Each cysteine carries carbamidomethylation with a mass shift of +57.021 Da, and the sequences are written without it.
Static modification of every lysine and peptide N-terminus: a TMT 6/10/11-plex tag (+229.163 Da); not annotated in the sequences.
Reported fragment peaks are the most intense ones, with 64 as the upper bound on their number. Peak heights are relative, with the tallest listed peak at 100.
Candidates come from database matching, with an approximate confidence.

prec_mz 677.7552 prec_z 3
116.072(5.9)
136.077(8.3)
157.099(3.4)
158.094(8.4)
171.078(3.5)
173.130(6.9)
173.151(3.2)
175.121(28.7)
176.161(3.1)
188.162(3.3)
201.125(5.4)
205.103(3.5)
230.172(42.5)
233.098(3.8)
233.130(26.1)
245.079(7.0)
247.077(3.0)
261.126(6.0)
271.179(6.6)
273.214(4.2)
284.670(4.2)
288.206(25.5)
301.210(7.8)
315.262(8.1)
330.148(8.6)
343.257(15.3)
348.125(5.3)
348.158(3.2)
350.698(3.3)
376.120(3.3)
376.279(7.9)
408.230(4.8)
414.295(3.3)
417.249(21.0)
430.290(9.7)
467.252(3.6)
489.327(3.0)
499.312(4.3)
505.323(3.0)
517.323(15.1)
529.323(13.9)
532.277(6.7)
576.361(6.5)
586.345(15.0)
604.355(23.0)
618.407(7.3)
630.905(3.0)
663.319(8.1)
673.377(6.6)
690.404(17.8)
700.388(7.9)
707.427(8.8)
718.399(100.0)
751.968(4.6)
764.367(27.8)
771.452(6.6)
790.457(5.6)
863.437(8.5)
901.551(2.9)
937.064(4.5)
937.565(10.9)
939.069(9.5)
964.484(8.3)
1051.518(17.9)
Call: ALDLELKGDIEK
P(correct): 90%
Alternative assignments: nothing close
PTMs: only the fixed ones; Theoretical neutral mass: 2030.2232 Da; Precursor error: +10.1 ppm; Share of listed intensity explained: 18%; Bond coverage: 8 of 11; Precursor neutral mass: 2030.244 Da; Order taken from the database: L4-E5, L6-K7, G8-D9
Peaks accounted for:
| m/z | ion |
|---|---|
| 376.279 | y1 |
| 505.323 | y2 |
| 618.407 | y3 |
| 790.457 | y5 |
| 630.905 | y7++ |
| 751.968 | y9++ |
| 301.210 | b1 |
| 414.295 | b2 |
| 529.323 | b3 |
| 771.452 | b5 |
| 707.427 | b9++ |
| 273.214 | a1 |
| 230.172 | intact tag |
Probable second peptide in the scan: ISSSNPYSTVTMDELR (3+), giving y1 175.121, y2 288.206, y3 417.249, b2 430.290, b3 517.323, y4 532.277, b4 604.355, y5 663.319, b5 718.399, y6 764.367, y7 863.437, y8 964.484, y9 1051.518

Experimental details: The sample: organism: Mus musculus; material: skin; treatment: vehicle (propylene glycol, ethanol, water); time: 1 week; fraction: 4. Digestion was done with trypsin. These are HCD spectra acquired on Q Exactive.